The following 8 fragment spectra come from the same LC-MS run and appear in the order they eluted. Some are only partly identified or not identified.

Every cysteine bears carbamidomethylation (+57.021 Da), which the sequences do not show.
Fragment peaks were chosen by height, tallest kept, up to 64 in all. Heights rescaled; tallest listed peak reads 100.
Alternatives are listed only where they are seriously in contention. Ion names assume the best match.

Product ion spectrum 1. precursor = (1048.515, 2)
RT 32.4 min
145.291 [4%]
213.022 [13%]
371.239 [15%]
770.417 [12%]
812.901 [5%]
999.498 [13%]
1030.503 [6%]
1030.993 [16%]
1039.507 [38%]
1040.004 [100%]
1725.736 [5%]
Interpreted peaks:
1040.004	parent-NH3++
1039.507	parent-H2O++
371.239	y3
999.498	y8
770.417	y6
812.901	y13++
Assignment: QTLEHIYPDNDRNEPVR
P(correct): 90%
Elemental formula: C89H138N28O31
Bonds covered: 4 of 16
From protein: DNA-directed RNA polymerase subunit beta (rpoB, Q57CP8)
Neutral mass: 2095.015 Da

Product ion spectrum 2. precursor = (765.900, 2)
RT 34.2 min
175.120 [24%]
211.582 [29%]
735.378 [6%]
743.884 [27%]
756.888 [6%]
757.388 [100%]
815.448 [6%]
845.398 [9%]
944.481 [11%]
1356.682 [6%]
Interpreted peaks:
757.388	parent-NH3++
175.120	y1
944.481	b8
845.398	b7
1356.682	b12
756.888	parent-H2O++
815.448	y7
Assignment: RETTVEEVNNAIR
P(correct): 90%
Elemental formula: C62H107N21O24
Bonds covered: 4 of 12
From protein: Glyceraldehyde-3-phosphate dehydrogenase (gap, Q57BF2)
Neutral mass: 1529.785 Da

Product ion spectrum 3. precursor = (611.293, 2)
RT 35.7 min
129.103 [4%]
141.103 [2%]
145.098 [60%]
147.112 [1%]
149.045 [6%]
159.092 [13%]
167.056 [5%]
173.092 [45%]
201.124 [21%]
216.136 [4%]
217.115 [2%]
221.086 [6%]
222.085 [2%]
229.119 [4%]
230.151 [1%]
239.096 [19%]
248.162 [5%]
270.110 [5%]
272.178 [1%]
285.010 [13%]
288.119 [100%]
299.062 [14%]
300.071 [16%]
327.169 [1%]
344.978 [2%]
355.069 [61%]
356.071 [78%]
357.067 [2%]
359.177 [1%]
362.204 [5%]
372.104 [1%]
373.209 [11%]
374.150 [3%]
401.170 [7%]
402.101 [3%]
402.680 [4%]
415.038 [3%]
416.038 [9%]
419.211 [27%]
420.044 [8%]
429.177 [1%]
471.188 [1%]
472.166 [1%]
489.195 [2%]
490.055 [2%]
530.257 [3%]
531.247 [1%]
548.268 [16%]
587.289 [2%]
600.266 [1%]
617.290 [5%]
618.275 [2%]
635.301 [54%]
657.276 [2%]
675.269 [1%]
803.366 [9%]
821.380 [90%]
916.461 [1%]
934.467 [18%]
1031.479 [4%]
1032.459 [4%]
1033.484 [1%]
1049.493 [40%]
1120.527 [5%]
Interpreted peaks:
288.119	b3
821.380	y7
145.098	a2
635.301	y6
173.092	b2
1049.493	y9
201.124	internal-DI-CO
934.467	y8
548.268	y5
159.092	Imm-W
803.366	b7
270.110	b3-H2O
617.290	y6-H2O
1120.527	y10
248.162	y2
362.204	y3
229.119	internal-DI
1031.479	y9-H2O
129.103	y1-H2O
402.680	y7-NH3++
1032.459	y9-NH3
530.257	y5-H2O
587.289	b5
618.275	y6-NH3
147.112	y1
230.151	y2-H2O
531.247	y5-NH3
916.461	y8-H2O
Assignment: TADIWSEGNTK
P(correct): 99%
Elemental formula: C52H80N14O20
Bonds covered: 10 of 10
From protein: 3-isopropylmalate dehydrogenase (leuB, Q579B1)
Neutral mass: 1220.571 Da

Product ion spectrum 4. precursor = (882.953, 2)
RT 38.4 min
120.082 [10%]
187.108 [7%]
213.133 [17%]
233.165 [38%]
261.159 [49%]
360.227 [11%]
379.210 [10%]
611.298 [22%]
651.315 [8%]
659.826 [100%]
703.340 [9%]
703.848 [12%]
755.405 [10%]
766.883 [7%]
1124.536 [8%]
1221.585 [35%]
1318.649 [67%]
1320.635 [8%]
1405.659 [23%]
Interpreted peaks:
659.826	y12++
1318.649	y12
261.159	b2
233.165	a2
1221.585	y11
1405.659	y13
611.298	y11++
360.227	b3
379.210	y3
120.082	Imm-F
703.340	y13++
1124.536	y10
651.315	y12-NH3++
187.108	internal-VS
Assignment: LFVSPPSANQHAHFGR
P(correct): 90%
Elemental formula: C80H117N25O21
Bonds covered: 6 of 15
From protein: UPF0423 protein BruAb2_0820 (BruAb2_0820, Q577H1)
Neutral mass: 1763.891 Da

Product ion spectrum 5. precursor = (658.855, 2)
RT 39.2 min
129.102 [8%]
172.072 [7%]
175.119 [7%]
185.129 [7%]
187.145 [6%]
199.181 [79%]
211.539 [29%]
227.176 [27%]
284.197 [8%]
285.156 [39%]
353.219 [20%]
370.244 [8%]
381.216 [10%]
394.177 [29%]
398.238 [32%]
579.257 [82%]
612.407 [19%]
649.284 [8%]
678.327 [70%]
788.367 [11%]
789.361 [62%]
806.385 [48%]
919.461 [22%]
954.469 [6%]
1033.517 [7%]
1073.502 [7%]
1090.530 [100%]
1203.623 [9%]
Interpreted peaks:
1090.530	y10
579.257	y5
199.181	a2
678.327	y6
789.361	y7-NH3
806.385	y7
285.156	internal-LGN
398.238	b4
394.177	y3
227.176	b2
919.461	y8
788.367	y7-H2O
381.216	b4-NH3
1203.623	y11
370.244	a4
284.197	b3
129.102	y1-H2O
1033.517	y9
1073.502	y10-NH3
172.072	internal-GN
Assignment: ILGNIQVGQCSK
P(correct): 99%
Elemental formula: C55H97N17O18S
Bonds covered: 8 of 11
From protein: Serine acetyltransferase (cysE, Q57CN1)
Neutral mass: 1315.695 Da

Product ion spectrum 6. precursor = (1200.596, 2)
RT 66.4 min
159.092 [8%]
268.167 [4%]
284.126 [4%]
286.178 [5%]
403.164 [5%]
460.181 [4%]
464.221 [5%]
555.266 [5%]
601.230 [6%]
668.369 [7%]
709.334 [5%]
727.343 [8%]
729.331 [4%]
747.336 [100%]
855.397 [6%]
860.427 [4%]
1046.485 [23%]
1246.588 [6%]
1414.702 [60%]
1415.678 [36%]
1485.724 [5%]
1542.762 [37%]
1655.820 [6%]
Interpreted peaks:
747.336	y7
1414.702	y14
1542.762	y16
1046.485	y10
159.092	Imm-W
727.343	b7-H2O
1655.820	y17
1246.588	y12
601.230	internal-PADMAD
286.178	b3
1485.724	y15
464.221	y4
403.164	internal-TWD
860.427	y8
729.331	y7-H2O
268.167	b3-H2O
284.126	internal-PAD
Assignment: ALTWDGTIGAPATVGEIPADMADK
P(correct): 90%
Elemental formula: C105H166N26O36S
Bonds covered: 10 of 23
From protein: Elongation factor G (fusA, Q57CQ5)
Neutral mass: 2399.177 Da

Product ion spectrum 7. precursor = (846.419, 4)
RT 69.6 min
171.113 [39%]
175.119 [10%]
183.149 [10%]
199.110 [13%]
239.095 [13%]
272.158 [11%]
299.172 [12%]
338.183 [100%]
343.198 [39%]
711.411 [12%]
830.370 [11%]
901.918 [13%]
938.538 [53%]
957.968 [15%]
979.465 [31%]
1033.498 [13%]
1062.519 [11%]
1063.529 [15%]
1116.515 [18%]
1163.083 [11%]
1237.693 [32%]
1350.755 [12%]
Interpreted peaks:
338.183	y2
171.113	a2
979.465	y7
1116.515	y8
957.968	y15++
199.110	b2
175.119	y1
Assignment: TPNGENPLVHGAAPILGVDVWEHSYYIDYR
P(correct): 60%
Neutral mass: 3381.647 Da

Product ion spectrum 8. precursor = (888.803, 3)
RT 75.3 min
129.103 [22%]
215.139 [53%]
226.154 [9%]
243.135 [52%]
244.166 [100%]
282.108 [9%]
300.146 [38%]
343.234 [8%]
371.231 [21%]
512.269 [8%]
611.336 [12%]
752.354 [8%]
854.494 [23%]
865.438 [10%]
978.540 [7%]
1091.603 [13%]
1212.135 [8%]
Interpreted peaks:
244.166	y2
215.139	a2
243.135	b2
854.494	y8
129.103	y1-H2O
611.336	internal-PDSVLV
226.154	y2-H2O
343.234	y3
512.269	internal-PDSVL
Assignment: LEGVQDTLLHFLNSDQPDSVLVPK
P(correct): 60%
Neutral mass: 2663.387 Da

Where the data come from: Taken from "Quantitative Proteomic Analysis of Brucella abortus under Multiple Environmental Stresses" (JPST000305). The biological source of the sample is Brucella abortus. Brucella abortus was exposed for 3 h to seven single stresses (serum, nutrient starvation, acid/heat/salt/osmotic, peroxide/nitric oxide, oxygen deficiency, iron limitation, polymyxin B) and a combined multi-stress, then compared with a control grown in tryptic soy broth. Label-free proteomics quantified the proteome changes, with two biological and two technical replicates per condition. Sample details: strain: 104-M; material: cells. Cleaved with trypsin. The spectra were recorded on Q Exactive.